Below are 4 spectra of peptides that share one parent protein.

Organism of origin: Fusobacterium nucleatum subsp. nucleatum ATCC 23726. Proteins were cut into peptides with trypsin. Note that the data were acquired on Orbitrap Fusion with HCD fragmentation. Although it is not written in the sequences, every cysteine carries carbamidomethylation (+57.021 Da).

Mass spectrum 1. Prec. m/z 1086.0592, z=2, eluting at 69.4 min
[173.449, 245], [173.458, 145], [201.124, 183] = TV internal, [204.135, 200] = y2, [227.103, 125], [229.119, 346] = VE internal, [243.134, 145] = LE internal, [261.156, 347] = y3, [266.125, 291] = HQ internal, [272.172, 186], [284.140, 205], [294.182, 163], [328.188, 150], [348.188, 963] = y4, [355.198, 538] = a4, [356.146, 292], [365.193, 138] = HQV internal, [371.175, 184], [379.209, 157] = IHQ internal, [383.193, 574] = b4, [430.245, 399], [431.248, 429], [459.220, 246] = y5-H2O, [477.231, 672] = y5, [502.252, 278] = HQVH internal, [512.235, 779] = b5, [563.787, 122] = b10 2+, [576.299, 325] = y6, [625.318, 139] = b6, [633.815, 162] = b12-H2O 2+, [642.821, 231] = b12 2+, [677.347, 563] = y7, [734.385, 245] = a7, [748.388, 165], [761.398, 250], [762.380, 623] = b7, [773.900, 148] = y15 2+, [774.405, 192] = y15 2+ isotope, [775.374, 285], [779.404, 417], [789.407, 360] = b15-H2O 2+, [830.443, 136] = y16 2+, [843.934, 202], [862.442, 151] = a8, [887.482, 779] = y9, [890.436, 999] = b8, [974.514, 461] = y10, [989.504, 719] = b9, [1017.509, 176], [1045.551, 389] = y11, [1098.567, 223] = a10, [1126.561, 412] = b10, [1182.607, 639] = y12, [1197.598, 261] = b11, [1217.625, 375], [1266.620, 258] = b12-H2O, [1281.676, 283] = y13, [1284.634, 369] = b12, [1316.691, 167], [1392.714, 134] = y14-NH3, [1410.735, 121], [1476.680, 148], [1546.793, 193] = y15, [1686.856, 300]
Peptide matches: {"(-17.03)-QGTLEIHQVHASPITVESGGK": "99%"}

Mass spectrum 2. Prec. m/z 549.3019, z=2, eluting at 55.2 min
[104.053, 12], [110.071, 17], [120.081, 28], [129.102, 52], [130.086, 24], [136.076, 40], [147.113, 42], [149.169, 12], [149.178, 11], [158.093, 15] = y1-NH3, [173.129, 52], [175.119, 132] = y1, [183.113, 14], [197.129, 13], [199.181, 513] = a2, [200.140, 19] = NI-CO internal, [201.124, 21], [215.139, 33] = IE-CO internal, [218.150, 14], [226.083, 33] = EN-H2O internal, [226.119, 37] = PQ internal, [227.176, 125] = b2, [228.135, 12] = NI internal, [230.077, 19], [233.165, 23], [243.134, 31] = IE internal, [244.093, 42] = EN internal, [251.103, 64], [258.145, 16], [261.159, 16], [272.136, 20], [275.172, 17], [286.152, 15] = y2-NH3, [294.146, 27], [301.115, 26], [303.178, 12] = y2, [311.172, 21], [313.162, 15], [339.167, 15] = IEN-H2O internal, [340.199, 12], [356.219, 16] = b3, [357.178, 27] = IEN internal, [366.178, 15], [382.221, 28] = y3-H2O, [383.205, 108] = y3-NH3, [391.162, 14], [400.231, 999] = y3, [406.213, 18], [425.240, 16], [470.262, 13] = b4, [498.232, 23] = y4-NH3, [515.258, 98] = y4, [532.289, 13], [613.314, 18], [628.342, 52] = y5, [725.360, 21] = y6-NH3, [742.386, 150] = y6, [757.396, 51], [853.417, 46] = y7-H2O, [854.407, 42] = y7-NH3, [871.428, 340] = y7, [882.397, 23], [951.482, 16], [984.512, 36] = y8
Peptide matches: {"LIENIDPQR": "99%"}

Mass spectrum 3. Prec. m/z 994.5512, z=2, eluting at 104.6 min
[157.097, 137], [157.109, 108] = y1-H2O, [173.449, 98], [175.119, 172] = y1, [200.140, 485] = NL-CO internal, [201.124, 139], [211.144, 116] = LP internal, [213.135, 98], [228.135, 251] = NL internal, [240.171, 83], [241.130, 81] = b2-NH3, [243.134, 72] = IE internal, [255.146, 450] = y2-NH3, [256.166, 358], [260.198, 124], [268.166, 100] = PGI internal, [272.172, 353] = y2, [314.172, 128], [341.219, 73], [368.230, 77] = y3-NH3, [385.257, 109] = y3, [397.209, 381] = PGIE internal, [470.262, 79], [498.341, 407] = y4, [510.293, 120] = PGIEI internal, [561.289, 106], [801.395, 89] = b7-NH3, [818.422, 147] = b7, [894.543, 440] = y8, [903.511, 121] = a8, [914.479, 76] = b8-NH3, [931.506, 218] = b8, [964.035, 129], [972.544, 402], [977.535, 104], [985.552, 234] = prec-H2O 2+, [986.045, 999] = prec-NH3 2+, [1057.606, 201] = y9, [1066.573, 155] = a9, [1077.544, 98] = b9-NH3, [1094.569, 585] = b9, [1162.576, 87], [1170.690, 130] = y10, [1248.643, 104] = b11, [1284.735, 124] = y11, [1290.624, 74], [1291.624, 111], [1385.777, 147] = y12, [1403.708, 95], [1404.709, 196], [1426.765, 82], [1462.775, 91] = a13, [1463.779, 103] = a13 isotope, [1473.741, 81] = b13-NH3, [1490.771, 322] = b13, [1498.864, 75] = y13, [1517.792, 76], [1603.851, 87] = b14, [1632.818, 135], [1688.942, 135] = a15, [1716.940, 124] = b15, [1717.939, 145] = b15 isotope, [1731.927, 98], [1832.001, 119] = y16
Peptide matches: {"RTMTLTNLYPGIEILPR": "99%"}

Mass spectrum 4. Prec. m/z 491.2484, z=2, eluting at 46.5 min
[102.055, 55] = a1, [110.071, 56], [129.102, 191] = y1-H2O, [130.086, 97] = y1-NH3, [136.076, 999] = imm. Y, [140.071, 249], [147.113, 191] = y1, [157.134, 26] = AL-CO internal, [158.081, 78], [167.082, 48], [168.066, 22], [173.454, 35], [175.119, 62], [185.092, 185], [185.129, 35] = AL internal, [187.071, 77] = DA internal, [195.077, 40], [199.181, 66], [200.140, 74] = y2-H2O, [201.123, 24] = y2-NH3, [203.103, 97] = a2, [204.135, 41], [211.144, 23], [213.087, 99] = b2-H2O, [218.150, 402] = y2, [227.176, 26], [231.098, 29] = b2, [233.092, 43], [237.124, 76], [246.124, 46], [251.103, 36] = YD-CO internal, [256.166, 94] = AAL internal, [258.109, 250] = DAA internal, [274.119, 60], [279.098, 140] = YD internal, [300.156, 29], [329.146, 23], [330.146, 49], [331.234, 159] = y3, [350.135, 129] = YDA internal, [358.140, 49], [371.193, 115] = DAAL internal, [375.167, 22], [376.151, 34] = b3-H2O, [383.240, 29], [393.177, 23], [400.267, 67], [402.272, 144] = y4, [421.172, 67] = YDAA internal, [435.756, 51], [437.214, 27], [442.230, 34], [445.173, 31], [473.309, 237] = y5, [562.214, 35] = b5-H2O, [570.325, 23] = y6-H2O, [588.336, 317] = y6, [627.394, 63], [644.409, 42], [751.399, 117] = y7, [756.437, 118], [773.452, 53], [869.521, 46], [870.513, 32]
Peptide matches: {"ETYDAALAK": "99%"}

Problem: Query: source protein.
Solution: Peptidase S8/S53 domain-containing protein (HMPREF0397_0469, D5RB84).

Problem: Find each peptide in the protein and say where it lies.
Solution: RTMTLTNLYPGIEILPR (177-193), ETYDAALAK (262-270), QGTLEIHQVHASPITVESGGK (559-579), LIENIDPQR (597-605).

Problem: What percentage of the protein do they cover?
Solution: Coverage = 56/700 residues = 8%.